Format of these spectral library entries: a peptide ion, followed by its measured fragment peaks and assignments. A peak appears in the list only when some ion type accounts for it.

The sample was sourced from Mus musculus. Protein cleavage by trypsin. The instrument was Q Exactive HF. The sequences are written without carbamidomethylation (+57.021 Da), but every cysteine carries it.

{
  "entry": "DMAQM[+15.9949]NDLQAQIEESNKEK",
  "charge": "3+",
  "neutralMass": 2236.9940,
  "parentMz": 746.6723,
  "mzs": [101.071, 129.102, 147.113, 200.103, 219.079, 247.074, 318.111, 343.158, 377.111, 446.170, 605.328, 652.323, 664.644, 708.873, 734.368, 740.672, 823.404, 863.410, 896.924, 952.443, 960.950, 976.493, 996.469, 1104.548, 1175.589],
  "intensities": [27.3, 20.4, 20.6, 27.0, 100.0, 88.7, 17.0, 6.3, 7.2, 7.2, 22.1, 6.2, 6.2, 9.7, 18.3, 49.0, 24.5, 39.1, 36.2, 19.1, 7.9, 24.8, 9.7, 6.5, 28.1],
  "label": ["Q immonium", "y1-H2O", "y1", "AQ internal", "a2", "b2", "b3", "NDL internal", "M[+15.9949]ND internal", "b4", "y5", "y11^2", "y17^3", "y12^2", "y6", "parent-H2O^3", "y14^2", "y7", "y15^2", "y16-NH3^2", "y16^2", "y8", "y17^2", "y9", "y10"]
}
Estimated confidence: 99%

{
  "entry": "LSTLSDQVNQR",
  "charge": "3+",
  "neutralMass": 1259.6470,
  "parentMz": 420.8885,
  "mzs": [101.071, 158.092, 173.128, 175.119, 183.113, 201.123, 284.160, 286.150, 302.170, 303.178, 397.245, 400.193, 417.220, 516.287, 627.321, 644.347, 759.373, 846.404],
  "intensities": [12.5, 6.9, 19.1, 99.3, 13.8, 17.3, 30.6, 6.2, 11.0, 13.3, 7.9, 19.2, 100.0, 40.6, 14.0, 8.7, 5.9, 12.8],
  "label": ["Q immonium", "y1-NH3", "a2", "y1", "b2-H2O", "b2", "b3-H2O", "y2-NH3", "b3", "y2", "b4-H2O", "y3-NH3", "y3", "y4", "y5-NH3", "y5", "y6", "y7"]
}
Estimated confidence: 99%

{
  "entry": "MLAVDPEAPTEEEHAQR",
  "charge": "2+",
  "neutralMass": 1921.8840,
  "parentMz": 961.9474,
  "mzs": [175.119, 217.137, 245.132, 286.139, 298.139, 316.168, 511.273, 530.265, 548.755, 584.272, 697.319, 1096.500, 1167.531, 1296.582, 1393.629, 1508.651],
  "intensities": [5.4, 31.9, 37.5, 7.9, 11.0, 58.5, 6.8, 7.1, 7.1, 22.3, 65.7, 73.5, 24.0, 6.7, 100.0, 25.9],
  "label": ["y1", "a2", "b2", "AVD internal", "PEA internal", "b3", "y4", "b5", "y9^2", "y10^2", "y12^2", "y9", "y10", "y11", "y12", "y13"]
}
Estimated confidence: 99%

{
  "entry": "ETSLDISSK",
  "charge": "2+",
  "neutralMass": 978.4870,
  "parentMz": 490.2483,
  "mzs": [102.055, 129.102, 130.086, 147.112, 203.102, 213.086, 216.134, 231.097, 234.144, 300.118, 316.149, 321.176, 413.203, 434.260, 528.229, 549.287, 662.377, 731.394, 749.403, 850.456],
  "intensities": [11.5, 61.4, 36.2, 76.8, 15.9, 17.4, 3.5, 10.9, 23.8, 9.4, 15.9, 67.9, 3.8, 38.9, 8.2, 100.0, 19.0, 3.5, 51.1, 3.2],
  "label": ["a1", "y1-H2O", "y1-NH3", "y1", "a2", "b2-H2O", "y2-H2O", "b2", "y2", "b3-H2O", "SLD internal", "y3", "b4-H2O", "y4", "b5-H2O", "y5", "y6", "y7-H2O", "y7", "y8"]
}
Estimated confidence: 99%